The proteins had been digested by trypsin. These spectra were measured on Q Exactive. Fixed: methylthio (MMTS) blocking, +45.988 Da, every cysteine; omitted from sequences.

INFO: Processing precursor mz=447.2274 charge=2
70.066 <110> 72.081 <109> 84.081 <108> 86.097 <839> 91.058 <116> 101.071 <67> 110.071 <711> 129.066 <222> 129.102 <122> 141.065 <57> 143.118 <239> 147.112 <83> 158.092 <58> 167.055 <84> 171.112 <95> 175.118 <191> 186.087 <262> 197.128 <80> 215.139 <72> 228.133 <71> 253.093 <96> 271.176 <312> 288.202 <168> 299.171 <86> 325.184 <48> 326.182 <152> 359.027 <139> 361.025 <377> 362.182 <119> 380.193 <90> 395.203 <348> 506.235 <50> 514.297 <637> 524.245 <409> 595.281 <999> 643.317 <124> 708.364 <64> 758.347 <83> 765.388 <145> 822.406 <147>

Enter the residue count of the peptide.
9 residues.

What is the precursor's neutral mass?
The expression (m/z − 1.00728) × 2 evaluates to 892.440 Da.

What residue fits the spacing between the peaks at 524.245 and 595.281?
The observed gap, 71.036, agrees with the residue mass of alanine (A), 71.037.

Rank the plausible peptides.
{"AGGLAEGYR": "99%"}

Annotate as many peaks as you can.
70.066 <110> [none] 72.081 <109> [none] 84.081 <108> [none] 86.097 <839> [L/I immonium] 91.058 <116> [none] 101.071 <67> [a2] 110.071 <711> [none] 129.066 <222> [b2] 129.102 <122> [none] 141.065 <57> [none] 143.118 <239> [int. GL-CO] 147.112 <83> [none] 158.092 <58> [a3] 167.055 <84> [none] 171.112 <95> [int. GL] 175.118 <191> [y1] 186.087 <262> [b3] 197.128 <80> [none] 215.139 <72> [none] 228.133 <71> [int. GGL] 253.093 <96> [none] 271.176 <312> [a4] 288.202 <168> [none] 299.171 <86> [b4] 325.184 <48> [none] 326.182 <152> [none] 359.027 <139> [none] 361.025 <377> [none] 362.182 <119> [none] 380.193 <90> [none] 395.203 <348> [y3] 506.235 <50> [y4-H2O] 514.297 <637> [none] 524.245 <409> [y4] 595.281 <999> [y5] 643.317 <124> [none] 708.364 <64> [y6] 758.347 <83> [none] 765.388 <145> [y7] 822.406 <147> [y8]

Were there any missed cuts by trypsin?
Zero missed sites.

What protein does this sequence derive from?
L-2-aminoadipate reductase (LYS2, P07702), residues 626 to 634.